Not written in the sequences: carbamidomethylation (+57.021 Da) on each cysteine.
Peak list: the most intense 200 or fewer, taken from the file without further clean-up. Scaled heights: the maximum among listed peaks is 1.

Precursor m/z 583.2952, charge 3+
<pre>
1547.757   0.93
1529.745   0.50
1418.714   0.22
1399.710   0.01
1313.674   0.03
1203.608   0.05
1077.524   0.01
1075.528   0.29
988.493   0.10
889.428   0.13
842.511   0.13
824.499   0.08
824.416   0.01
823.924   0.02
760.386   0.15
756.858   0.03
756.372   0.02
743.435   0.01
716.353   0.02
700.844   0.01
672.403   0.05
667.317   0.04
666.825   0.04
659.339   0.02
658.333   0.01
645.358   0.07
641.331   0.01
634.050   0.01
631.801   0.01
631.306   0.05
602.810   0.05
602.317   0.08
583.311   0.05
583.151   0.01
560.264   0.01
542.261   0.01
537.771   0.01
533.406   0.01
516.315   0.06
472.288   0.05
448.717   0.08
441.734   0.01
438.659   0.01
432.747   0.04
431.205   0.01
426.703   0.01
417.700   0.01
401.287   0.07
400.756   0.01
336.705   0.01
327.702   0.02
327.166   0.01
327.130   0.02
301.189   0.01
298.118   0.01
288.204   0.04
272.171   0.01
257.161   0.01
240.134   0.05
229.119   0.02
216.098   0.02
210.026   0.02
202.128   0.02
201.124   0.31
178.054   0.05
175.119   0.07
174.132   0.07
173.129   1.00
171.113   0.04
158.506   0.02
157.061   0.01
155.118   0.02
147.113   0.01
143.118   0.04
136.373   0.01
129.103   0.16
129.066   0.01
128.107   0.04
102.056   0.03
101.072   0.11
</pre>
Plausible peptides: {"TVESQKSVEDEDIIR": 0.99}
Modified residues: none | Chemical formula: C72H122N20O30 | Mass error: +0.1 ppm | Explained intensity: 73% | Bonds covered: 13 of 14 | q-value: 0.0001 | Protein: Uncharacterized protein YebO (yebO, P64499) | Position in protein: 76-90 | Neutral mass: 1746.864 Da | Residues whose order the peaks leave open: S4-Q5
Matched peaks:
175.119	y1
288.204	y2
401.287	y3
516.315	y4
645.358	y5
889.428	y7
1075.528	y9
602.317	y10++
1418.714	y12
1547.757	y13
823.924	y14++
201.124	b2
760.386	b7
988.493	b9
1313.674	y11-H2O
1529.745	y13-H2O
173.129	a2
216.098	internal SQ
229.119	internal VE
257.161	internal QK
101.072	imm(Q)
102.056	imm(E)
174.132	a2 M+1
202.128	b2 M+1

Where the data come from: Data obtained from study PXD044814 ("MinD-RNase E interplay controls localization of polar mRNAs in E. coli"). The analysed material came from Escherichia coli. Conditions of this sample: strain: chi1488 (minicell-producing); material: minicells (cell poles); extract: anti-GFP pull-down of MS2-GFP-bound RNA, on-bead tryptic digest. The peptides result from digestion with trypsin. The measurements were made on Q Exactive Plus. Note that fragments of known charge are reported as if singly charged.